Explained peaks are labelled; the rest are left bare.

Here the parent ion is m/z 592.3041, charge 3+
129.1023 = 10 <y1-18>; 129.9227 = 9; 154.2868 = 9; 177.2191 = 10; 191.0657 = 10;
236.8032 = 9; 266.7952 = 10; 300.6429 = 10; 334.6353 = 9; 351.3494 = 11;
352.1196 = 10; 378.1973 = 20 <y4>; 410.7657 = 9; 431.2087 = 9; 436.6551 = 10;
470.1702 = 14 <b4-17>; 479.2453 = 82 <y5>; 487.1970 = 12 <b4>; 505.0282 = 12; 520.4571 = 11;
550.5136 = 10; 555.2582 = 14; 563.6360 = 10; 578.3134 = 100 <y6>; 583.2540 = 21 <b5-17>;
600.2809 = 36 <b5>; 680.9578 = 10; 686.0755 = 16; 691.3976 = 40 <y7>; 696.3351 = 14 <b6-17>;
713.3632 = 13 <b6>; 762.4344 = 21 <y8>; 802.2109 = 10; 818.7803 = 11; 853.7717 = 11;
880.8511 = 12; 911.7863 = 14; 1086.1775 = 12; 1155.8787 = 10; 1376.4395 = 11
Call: QPNM(ox)ILQGDAIVTSSGK (very strong, 99%)
Modified residues: oxidation on M4
Molecular formula: C74H127N21O27S
Monoisotopic mass: 1773.8931 Da
Bonds covered: 8 of 16
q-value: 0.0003
Neutral mass: 1773.890 Da
Residues whose order the peaks leave open: Q1-M4, Q7-D9, S14-K17

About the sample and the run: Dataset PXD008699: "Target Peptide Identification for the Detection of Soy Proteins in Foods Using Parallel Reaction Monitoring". Material from Glycine max was analysed. Experimental condition: material: seed (soy ingredient); extract: Tris-HCl urea DTT PVPP buffer, tryptic digest. Cleaved with trypsin. Acquisition details: instrument Q Exactive, fragmentation HCD.